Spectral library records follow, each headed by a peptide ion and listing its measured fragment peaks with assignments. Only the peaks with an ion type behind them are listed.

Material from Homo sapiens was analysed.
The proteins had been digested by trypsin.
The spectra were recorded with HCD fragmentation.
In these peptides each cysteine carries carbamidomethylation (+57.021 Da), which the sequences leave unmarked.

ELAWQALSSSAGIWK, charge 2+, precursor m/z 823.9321
147.113 (9) = y1
159.092 (100) = Imm-W
200.103 (6) = int. QA
215.139 (53) = a2
225.124 (6) = b2-H2O
230.129 (12) = int. AW-CO
243.134 (44) = b2
258.124 (17) = int. AW
296.161 (11) = b3-H2O
303.130 (5) = int. SSAG
314.171 (23) = b3
315.145 (13) = int. WQ
316.166 (6) = y2-NH3
333.192 (40) = y2
386.183 (16) = int. AWQ
446.276 (5) = y3
482.240 (6) = b4-H2O
503.298 (17) = y4
574.334 (8) = y5
661.367 (9) = y6
748.399 (9) = y7
835.431 (21) = y8
948.516 (14) = y9
1019.553 (22) = y10
1130.585 (9) = y11-NH3
1147.612 (9) = y11
Certainty: very strong

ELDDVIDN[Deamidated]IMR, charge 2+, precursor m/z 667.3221
175.119 (11) = y1
215.140 (42) = a2
225.124 (16) = b2-H2O
231.062 (6) = int. DD
243.135 (17) = b2
306.160 (11) = y2
330.130 (5) = int. DDV
340.151 (14) = b3-H2O
344.146 (4) = int. LDD
358.162 (4) = b3
419.245 (8) = y3
443.212 (4) = int. LDDV
455.179 (49) = b4-H2O
473.189 (13) = b4
534.273 (12) = y4
544.262 (9) = a5
554.247 (29) = b5-H2O
572.257 (16) = b5
649.300 (58) = y5
685.342 (3) = b6
762.384 (100) = y6
861.454 (19) = y7
976.480 (15) = y8
1091.509 (40) = y9
Certainty: very strong

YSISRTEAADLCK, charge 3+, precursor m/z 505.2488
102.055 (5) = Imm-E
129.102 (30) = y1-H2O
130.086 (13) = y1-NH3
133.043 (12) = Imm-C(cam)
136.076 (100) = Imm-Y
147.113 (16) = y1
173.129 (7) = int. SI-CO
183.113 (9) = int. SI-H2O
201.123 (8) = int. SI
223.108 (14) = a2
251.102 (5) = b2
274.123 (3) = int. LC
289.133 (3) = y2-H2O
290.115 (3) = y2-NH3
307.143 (18) = y2
420.228 (8) = y3
535.254 (3) = y4
575.781 (5) = y10²⁺
632.321 (5) = y11²⁺
675.837 (8) = y12²⁺
677.334 (3) = y6
Certainty: very strong

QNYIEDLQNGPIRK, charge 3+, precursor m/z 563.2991
129.103 (17) = y1-H2O
136.076 (100) = Imm-Y
147.113 (14) = y1
225.099 (16) = b2-H2O
226.083 (19) = b2-NH3
243.109 (21) = b2
358.162 (17) = int. IED
389.146 (30) = b3-NH3
463.283 (40) = y8²⁺
501.249 (14) = b4-H2O
513.353 (21) = y4
520.797 (29) = y9²⁺
557.296 (36) = precursor-H2O³⁺
570.374 (50) = y5
576.314 (28) = y10-H2O²⁺
576.812 (37) = y10-NH3²⁺
585.319 (74) = y10²⁺
641.861 (37) = y11²⁺
667.390 (22) = y6-NH3
684.418 (72) = y6
723.391 (19) = y12²⁺
745.316 (52) = b6-H2O
812.472 (23) = y7
925.566 (13) = y8
1040.588 (14) = y9
Certainty: very strong

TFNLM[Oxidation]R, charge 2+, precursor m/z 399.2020
120.081 (20) = Imm-F
175.119 (6) = y1
221.128 (100) = a2
249.123 (10) = b2
258.156 (3) = y2-CH4SO
262.118 (2) = int. FN
322.153 (4) = y2
340.165 (2) = y5-NH3²⁺
348.679 (2) = y5²⁺
363.165 (1) = b3
371.240 (9) = y3-CH4SO
435.238 (11) = y3
485.282 (77) = y4-CH4SO
532.254 (6) = y4-NH3
549.281 (54) = y4
632.351 (10) = y5-CH4SO
679.324 (1) = y5-NH3
696.350 (6) = y5
Certainty: very strong

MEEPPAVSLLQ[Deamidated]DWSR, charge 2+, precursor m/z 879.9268
141.103 (1) = int. PA-CO
169.097 (4) = int. PA
175.119 (2) = y1
199.108 (2) = int. EP-CO
227.103 (2) = int. EP
233.096 (9) = a2
259.093 (2) = int. EE
261.091 (16) = b2
262.151 (2) = y2
266.150 (5) = int. PPA
268.166 (3) = int. PAV
356.146 (2) = int. EEP
365.219 (6) = int. PPAV
390.134 (5) = b3
448.230 (11) = y3
487.187 (2) = b4
563.259 (5) = y4
636.835 (7) = y11²⁺
655.276 (2) = b6
676.358 (2) = y12-H2O²⁺
685.361 (100) = y12²⁺
692.301 (6) = y5
754.345 (6) = b7
805.386 (8) = y6
918.470 (5) = y7
1005.502 (27) = y8
1104.571 (9) = y9
1175.609 (5) = y10
1272.662 (18) = y11
1369.716 (14) = y12
1498.756 (2) = y13
Certainty: very strong